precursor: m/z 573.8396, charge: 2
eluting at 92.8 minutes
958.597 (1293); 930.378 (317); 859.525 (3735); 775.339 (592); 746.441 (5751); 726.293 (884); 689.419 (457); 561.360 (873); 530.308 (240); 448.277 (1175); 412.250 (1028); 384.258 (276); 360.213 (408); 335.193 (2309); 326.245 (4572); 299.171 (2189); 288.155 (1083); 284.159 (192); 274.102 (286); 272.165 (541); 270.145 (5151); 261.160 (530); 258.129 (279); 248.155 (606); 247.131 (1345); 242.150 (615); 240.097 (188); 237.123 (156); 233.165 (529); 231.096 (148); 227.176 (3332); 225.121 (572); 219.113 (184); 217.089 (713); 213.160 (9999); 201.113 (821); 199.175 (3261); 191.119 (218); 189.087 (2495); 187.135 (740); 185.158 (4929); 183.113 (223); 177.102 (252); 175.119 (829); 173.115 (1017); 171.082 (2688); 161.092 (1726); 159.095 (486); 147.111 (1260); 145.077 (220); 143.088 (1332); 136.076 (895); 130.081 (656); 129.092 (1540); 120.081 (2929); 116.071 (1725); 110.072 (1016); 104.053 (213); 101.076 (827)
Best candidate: STVIGQLISTK - 0.99
Formula: C50H91N13O17
Monoisotopic mass: 1145.6656 Da
Precursor mass error: -0.8 ppm
Cleavages seen: 8 of 10
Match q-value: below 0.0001
Measured neutral mass: 1145.665 Da
Order taken from the database: S1-T2, S9-T10
Ions assigned: y1 (147.111) | y3 (335.193) | y4 (448.277) | y5 (561.360) | y6 (689.419) | y7 (746.441) | y8 (859.525) | y9 (958.597) | b2 (189.087) | b3 (288.155) | b3-H2O (270.145) | a2 (161.092) | internal IGQ (299.171)

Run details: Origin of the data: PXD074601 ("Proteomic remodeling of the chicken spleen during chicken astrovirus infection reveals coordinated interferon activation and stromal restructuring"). The biological material was derived from Gallus gallus. Conditions of this sample: strain: specific-pathogen-free White Leghorn; material: spleen; time: 4 days post-infection. Proteolysis: trypsin. The peptides were measured on Q Exactive.